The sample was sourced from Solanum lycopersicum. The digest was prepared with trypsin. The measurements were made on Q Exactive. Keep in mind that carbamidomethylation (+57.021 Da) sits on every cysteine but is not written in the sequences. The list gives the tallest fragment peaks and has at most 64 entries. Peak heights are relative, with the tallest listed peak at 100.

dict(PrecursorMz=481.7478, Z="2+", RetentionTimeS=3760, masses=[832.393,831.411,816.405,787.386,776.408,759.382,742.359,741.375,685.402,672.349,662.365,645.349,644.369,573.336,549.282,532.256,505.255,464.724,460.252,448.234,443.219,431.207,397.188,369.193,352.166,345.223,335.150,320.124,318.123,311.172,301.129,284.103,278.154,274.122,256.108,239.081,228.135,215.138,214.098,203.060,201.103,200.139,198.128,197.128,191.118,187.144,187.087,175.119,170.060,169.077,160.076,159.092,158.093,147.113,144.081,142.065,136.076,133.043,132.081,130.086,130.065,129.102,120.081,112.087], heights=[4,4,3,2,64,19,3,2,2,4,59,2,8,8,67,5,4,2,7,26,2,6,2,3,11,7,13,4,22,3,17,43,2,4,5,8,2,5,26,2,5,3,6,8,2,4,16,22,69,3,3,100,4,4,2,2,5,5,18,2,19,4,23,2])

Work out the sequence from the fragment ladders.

The precursor m/z of 481.7478 at charge 2+ translates to a neutral mass of 961.481 Da.

y series, C-terminal residue first, counted from water plus a proton (19.018):
y1 175.119: +156.101 = R
y2 335.150: +160.031 = C(+57.02)
y3 448.234: +113.084 = L/I
y4 549.282: +101.048 = T
y5 662.365: +113.083 = L/I
y6 776.408: +114.043 = N
MH+ minus the last y ion: 186.08 = W

The peptide WNITLCR is the match, with a theoretical mass of 961.480 Da. The steps do not tell L from I, so the letters chosen there are not shown by the ladders.

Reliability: 99%
Ion assignments: immonium R-NH3 at 112.087 | immonium C(cam) at 133.043 | y1-NH3 at 158.093 | immonium W at 159.092 | y1 at 175.119 | IT-CO internal at 187.144 | IT-H2O internal at 197.128 | NI-CO internal at 200.139 | IT internal at 215.138 | NI internal at 228.135 | LC internal at 274.122 | b2-NH3 at 284.103 | b2 at 301.129 | y2-NH3 at 318.123 | y2 at 335.150 | b3-NH3 at 397.188 | y3-NH3 at 431.207 | y3 at 448.234 | y4-NH3 at 532.256 | y4 at 549.282 | y5 at 662.365 | y6-NH3 at 759.382 | y6 at 776.408